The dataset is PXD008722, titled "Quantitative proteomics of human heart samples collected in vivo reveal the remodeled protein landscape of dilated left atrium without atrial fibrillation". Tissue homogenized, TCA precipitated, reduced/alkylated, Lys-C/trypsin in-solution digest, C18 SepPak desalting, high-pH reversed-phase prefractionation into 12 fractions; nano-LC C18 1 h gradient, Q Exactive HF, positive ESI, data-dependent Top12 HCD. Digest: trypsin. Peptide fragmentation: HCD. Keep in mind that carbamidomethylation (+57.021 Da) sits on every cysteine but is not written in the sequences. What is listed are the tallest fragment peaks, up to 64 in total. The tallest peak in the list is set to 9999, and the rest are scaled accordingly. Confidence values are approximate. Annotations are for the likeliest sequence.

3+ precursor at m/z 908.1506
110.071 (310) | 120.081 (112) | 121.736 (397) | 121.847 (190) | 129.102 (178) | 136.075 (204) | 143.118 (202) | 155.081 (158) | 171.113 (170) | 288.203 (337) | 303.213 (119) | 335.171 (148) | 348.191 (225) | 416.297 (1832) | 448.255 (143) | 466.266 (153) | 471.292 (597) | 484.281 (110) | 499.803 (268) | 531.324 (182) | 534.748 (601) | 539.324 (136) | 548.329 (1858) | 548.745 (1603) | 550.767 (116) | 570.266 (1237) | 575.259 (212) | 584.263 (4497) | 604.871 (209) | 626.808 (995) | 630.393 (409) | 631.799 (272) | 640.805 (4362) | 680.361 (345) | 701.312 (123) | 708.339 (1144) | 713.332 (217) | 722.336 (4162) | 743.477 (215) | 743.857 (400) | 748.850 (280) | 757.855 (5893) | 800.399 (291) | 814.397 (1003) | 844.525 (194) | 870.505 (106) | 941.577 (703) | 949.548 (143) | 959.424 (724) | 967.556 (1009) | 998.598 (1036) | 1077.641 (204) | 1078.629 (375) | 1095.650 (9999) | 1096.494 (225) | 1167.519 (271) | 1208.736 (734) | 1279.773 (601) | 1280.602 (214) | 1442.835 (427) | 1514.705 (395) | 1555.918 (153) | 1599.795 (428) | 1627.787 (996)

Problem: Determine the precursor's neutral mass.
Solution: 2721.430 Da, the result of (m/z minus 1.00728) times 3.

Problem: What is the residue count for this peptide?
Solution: 24 residues long.

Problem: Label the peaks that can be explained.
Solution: 110.071 = imm. H, 129.102 = y1-18, 136.075 = imm. Y, 143.118 = a2, 155.081 = internal-PG, 171.113 = b2, 303.213 = y2, 348.191 = internal-ALY, 416.297 = y3, 466.266 = internal-PGPTI, 471.292 = y8^2, 499.803 = y9^2, 531.324 = y4, 539.324 = y10-18^2, 548.329 = y10^2, 548.745 = b9^2, 575.259 = b10-18^2, 584.263 = b10^2, 604.871 = y11^2, 630.393 = y5, 631.799 = b11-18^2, 640.805 = b11^2, 713.332 = b12-18^2, 722.336 = b12^2, 743.477 = y6, 748.850 = b13-18^2, 757.855 = b13^2, 814.397 = b14^2, 844.525 = y7, 941.577 = y8, 959.424 = b8, 998.598 = y9, 1077.641 = y10-18, 1078.629 = y10-17, 1095.650 = y10, 1167.519 = b10, 1208.736 = y11, 1279.773 = y12, 1280.602 = b11, 1442.835 = y13, 1514.705 = b13, 1555.918 = y14, 1599.795 = a14, 1627.787 = b14

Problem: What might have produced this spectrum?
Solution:
  GLEDCRLDHALYALPGPTIVDLRK	0.99

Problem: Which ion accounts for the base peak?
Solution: That's y10 at m/z 1095.650, in other words the last 10 residues (PGPTIVDLRK), charge 1+.